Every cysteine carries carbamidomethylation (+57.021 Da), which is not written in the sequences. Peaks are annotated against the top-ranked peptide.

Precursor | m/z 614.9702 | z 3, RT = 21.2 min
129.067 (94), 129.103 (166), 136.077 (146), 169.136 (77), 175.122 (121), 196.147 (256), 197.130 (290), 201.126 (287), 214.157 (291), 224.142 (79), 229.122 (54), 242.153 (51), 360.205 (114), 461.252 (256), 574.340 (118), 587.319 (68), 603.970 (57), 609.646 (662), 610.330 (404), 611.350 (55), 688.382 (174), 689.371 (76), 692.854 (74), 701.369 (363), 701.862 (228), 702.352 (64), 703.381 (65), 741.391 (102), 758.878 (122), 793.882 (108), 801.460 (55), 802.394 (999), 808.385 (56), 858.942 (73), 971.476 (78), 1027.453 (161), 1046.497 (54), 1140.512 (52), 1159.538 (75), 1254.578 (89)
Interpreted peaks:
  129.10 a2
  136.08 imm(Y)
  175.12 y1
  610.33 y6
  741.39 y7
  971.48 b9
  1159.54 y11
Match: GVYQHVTGEMMGGHAIR (tentative)
Observed mass: 1841.889 Da

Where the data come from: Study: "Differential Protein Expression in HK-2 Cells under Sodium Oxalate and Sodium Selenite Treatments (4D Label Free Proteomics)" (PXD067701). The sample comes from Homo sapiens. Sample conditions: strain: HK-2; material: cells. Enzyme: trypsin. Fragment spectra were generated by HCD and measured on Q Exactive.